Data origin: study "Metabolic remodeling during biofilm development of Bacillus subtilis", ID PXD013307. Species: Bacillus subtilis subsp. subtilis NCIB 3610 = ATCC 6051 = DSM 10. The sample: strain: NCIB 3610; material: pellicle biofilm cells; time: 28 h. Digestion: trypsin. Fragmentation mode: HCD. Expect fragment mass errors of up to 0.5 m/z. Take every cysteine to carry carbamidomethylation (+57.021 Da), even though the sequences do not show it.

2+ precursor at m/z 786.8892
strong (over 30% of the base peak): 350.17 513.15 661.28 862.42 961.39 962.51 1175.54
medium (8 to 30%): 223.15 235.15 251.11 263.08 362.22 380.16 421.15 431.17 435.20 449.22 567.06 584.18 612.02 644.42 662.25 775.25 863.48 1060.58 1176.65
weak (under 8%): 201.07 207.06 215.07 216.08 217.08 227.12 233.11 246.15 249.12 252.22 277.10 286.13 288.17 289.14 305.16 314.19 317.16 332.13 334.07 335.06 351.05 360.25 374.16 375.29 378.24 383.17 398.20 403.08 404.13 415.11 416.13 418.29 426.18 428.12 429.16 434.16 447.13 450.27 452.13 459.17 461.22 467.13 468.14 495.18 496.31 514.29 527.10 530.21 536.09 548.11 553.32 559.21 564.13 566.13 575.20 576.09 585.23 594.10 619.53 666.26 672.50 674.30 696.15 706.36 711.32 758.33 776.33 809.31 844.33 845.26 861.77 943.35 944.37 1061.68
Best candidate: YSFDVVSNPEFLR (99%)
Modified residues: none; Chemical formula: C73H105N17O22; Explained intensity: 66%; Bonds covered: 9 of 12; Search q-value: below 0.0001; From protein: UDP-glucose 6-dehydrogenase TuaD (tuaD, O32271); Protein positions: 143-155; Neutral mass: 1571.764 Da; Residues the ladder does not order: Y1-S2, P9-E10, L12-R13
Explained peaks:
a2 223.15
b2-H2O 233.11
b2 251.11
y2 288.17
b3-H2O 380.16
b3 398.20
y3 435.20
b4-H2O 495.18
b4-H2O isotope 496.31
b4 513.15
b4 isotope 514.29
a5 584.18
b5-H2O 594.10
b5 612.02
y5 661.28
y5 isotope 662.25
b6 711.32
y6-NH3 758.33
y6 775.25
y6 isotope 776.33
y7-H2O 844.33
y7 862.42
y7 isotope 863.48
y8 961.39
y8 isotope 962.51
y9 1060.58
y9 isotope 1061.68
y10 1175.54
y10 isotope 1176.65